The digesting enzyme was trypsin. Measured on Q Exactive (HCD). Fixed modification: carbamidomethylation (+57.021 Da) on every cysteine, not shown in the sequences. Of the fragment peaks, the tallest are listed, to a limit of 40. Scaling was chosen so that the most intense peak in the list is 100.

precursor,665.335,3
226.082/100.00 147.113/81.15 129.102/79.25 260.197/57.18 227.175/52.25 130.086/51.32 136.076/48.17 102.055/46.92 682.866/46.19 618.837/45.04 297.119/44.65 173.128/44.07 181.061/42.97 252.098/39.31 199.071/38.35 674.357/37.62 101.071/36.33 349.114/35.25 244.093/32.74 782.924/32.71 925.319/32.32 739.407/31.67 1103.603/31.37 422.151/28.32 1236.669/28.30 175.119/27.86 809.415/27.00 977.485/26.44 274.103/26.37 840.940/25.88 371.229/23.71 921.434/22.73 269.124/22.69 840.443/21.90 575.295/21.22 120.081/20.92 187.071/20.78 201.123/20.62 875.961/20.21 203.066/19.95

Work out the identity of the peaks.
147.113 (y_1); 260.197 (y_2); 809.415 (y_7); 1236.669 (y_11); 618.837 (y_11^2+); 682.866 (y_12^2+); 739.407 (y_13^2+); 782.924 (y_14^2+); 840.443 (y_15^2+); 875.961 (y_16^2+); 244.093 (b_2); 129.102 (y_1-H2O); 130.086 (y_1-NH3); 371.229 (y_3-H2O); 674.357 (y_12-NH3^2+); 226.082 (b_2-H2O); 297.119 (b_3-H2O); 102.055 (a_1); 173.128 (int SL-CO); 187.071 (int AD); 201.123 (int SL); 203.066 (int DS); 274.103 (int ADS); 101.071 (imm. Q); 840.940 (y_15^2+ M+1)

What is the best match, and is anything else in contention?
  ENADSLQASLRPHADELK - 0.99

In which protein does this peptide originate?
Apolipoprotein A-IV (APOA4, P06727, Homo sapiens), residues 170 to 187.

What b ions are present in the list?
b2.